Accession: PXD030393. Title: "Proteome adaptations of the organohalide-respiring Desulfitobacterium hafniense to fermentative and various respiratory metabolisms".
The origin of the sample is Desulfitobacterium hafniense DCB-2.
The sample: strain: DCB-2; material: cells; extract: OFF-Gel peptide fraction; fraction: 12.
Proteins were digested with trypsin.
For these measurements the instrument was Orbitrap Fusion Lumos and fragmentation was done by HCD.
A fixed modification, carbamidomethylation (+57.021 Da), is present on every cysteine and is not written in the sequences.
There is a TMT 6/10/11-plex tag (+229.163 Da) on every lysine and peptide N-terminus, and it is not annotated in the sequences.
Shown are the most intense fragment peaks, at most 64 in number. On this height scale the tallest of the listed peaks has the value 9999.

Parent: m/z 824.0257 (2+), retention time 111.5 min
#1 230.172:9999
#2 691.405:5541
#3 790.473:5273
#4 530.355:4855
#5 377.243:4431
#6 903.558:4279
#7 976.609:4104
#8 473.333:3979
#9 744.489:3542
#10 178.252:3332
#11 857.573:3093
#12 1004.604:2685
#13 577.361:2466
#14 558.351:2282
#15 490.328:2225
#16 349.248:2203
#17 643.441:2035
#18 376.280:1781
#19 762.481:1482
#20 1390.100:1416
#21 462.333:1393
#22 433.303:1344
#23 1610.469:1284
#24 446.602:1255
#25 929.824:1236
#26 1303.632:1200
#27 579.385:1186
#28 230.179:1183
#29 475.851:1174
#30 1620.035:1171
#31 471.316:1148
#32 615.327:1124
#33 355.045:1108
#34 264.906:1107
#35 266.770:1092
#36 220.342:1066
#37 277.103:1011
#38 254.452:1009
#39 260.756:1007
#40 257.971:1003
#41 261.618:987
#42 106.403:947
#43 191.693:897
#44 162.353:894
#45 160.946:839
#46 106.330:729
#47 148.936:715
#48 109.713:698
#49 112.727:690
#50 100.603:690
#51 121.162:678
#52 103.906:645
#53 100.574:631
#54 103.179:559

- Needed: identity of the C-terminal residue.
  Lysine (K)

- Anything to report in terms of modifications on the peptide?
  No, none to report.

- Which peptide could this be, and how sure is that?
  FLSNVITLGPK
Confidence: 99%

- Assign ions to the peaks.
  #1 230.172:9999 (cleaved tag)
#2 691.405:5541 (b4)
#3 790.473:5273 (b5)
#4 530.355:4855 (y3)
#5 377.243:4431 (b1)
#6 903.558:4279 (b6)
#7 976.609:4104 (a7)
#8 473.333:3979 (y2)
#9 744.489:3542 (y5)
#10 178.252:3332 (?)
#11 857.573:3093 (y6)
#12 1004.604:2685 (b7)
#13 577.361:2466 (b3)
#14 558.351:2282 (?)
#15 490.328:2225 (b2)
#16 349.248:2203 (a1)
#17 643.441:2035 (y4)
#18 376.280:1781 (y1)
#19 762.481:1482 (a5)
#20 1390.100:1416 (?)
#21 462.333:1393 (a2)
#22 433.303:1344 (?)
#23 1610.469:1284 (?)
#24 446.602:1255 (?)
#25 929.824:1236 (?)
#26 1303.632:1200 (?)
#27 579.385:1186 (?)
#28 230.179:1183 (?)
#29 475.851:1174 (?)
#30 1620.035:1171 (?)
#31 471.316:1148 (?)
#32 615.327:1124 (?)
#33 355.045:1108 (?)
#34 264.906:1107 (?)
#35 266.770:1092 (?)
#36 220.342:1066 (?)
#37 277.103:1011 (?)
#38 254.452:1009 (?)
#39 260.756:1007 (?)
#40 257.971:1003 (?)
#41 261.618:987 (?)
#42 106.403:947 (?)
#43 191.693:897 (?)
#44 162.353:894 (?)
#45 160.946:839 (?)
#46 106.330:729 (?)
#47 148.936:715 (?)
#48 109.713:698 (?)
#49 112.727:690 (?)
#50 100.603:690 (?)
#51 121.162:678 (?)
#52 103.906:645 (?)
#53 100.574:631 (?)
#54 103.179:559 (?)

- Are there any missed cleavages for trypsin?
  None.